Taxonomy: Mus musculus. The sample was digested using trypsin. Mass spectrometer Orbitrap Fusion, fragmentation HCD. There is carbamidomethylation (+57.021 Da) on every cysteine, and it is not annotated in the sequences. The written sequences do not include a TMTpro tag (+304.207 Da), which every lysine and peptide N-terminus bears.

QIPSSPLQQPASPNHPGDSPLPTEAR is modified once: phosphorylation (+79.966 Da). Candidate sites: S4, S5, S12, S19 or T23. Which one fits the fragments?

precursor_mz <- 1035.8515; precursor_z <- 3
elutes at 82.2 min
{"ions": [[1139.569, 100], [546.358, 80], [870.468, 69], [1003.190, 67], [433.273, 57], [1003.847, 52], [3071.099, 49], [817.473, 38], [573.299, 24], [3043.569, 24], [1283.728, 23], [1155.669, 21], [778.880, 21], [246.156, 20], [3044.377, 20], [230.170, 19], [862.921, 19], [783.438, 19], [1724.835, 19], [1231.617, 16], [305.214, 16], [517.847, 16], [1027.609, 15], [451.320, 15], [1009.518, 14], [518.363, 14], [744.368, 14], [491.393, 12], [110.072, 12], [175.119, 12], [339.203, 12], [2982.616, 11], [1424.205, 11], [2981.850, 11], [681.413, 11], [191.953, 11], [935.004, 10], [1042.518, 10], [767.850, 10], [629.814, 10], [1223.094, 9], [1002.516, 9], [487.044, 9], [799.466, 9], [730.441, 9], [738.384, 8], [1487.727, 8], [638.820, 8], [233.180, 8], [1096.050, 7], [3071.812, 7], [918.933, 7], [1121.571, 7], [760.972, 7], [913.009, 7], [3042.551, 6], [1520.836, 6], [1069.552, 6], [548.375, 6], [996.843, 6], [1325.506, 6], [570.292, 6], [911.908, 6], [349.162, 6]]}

The evidence from b5 at 817.473, b8 at 1155.669 and b9 at 1283.728 fits S12 and not S5. Ion(s) y14 2+ at 744.368, y8 at 870.468 and y10 at 1042.518: match for S12, no match for S19. S12 fits b5 at 817.473, b8 at 1155.669 and b9 at 1283.728; the alternative, S4, fails to. The modified site is S12, giving QIPSSPLQQPAS[Phospho]PNHPGDSPLPTEAR.

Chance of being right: 99%
Peak labels:
175.119: y1
246.156: y2
573.299: y5
783.438: y7
870.468: y8
1042.518: y10
1139.569: y11
570.292: y11 2+
638.820: y12 2+
1487.727: y14
744.368: y14 2+
911.908: y17 2+
433.273: b1
546.358: b2
730.441: b4
817.473: b5
1027.609: b7
1155.669: b8
1283.728: b9
629.814: y12-H2O 2+
778.880: y15-H3PO4 2+
1724.835: y17-H3PO4
862.921: y17-H3PO4 2+
1096.050: y21-H3PO4 2+
1231.617: y24-H3PO4 2+
799.466: b5-H2O
1520.836: b12-H3PO4
935.004: b15-H3PO4 2+
1069.552: b18-H3PO4 2+
518.363: a2
1003.190: prec-H3PO4 3+
339.203: PLQ internal
349.162: PNH internal
110.072: H immonium
305.214: intact tag